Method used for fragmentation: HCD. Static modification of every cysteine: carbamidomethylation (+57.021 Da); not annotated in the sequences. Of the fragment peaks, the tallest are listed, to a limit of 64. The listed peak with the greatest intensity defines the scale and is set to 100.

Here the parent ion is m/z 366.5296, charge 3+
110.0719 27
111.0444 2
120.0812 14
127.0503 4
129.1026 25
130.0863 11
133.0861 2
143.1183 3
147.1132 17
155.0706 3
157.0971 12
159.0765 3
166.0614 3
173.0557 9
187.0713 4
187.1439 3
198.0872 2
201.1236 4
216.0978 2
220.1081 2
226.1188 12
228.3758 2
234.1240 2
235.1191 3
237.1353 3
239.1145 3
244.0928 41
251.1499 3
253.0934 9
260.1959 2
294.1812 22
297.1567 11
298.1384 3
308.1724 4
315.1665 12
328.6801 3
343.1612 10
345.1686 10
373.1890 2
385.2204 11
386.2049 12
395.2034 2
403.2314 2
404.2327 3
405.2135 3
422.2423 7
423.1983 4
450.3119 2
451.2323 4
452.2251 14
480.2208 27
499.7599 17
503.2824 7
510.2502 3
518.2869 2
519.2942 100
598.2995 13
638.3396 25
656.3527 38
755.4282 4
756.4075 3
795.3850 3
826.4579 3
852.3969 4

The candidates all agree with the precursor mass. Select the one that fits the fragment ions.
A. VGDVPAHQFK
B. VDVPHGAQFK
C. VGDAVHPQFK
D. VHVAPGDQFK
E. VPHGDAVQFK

Option C: VGDAVHPQFK.

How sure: 0.99
What each peak is: 110.0719 is Imm-H, 120.0812 is Imm-F, 129.1026 is a2, 130.0863 is y1-NH3, 147.1132 is y1, 157.0971 is b2, 159.0765 is int DA-CO, 173.0557 is int GD, 187.0713 is int DA, 226.1188 is int PQ, 235.1191 is int HP, 237.1353 is int VH, 244.0928 is int GDA, 294.1812 is y2, 308.1724 is int AVH, 315.1665 is a4, 328.6801 is y5++, 343.1612 is b4, 373.1890 is int PQF, 404.2327 is y3-H2O, 405.2135 is y3-NH3, 422.2423 is y3, 423.1983 is int DAVH, 499.7599 is y9++, 510.2502 is int HPQF, 519.2942 is y4, 656.3527 is y5, 755.4282 is y6, 826.4579 is y7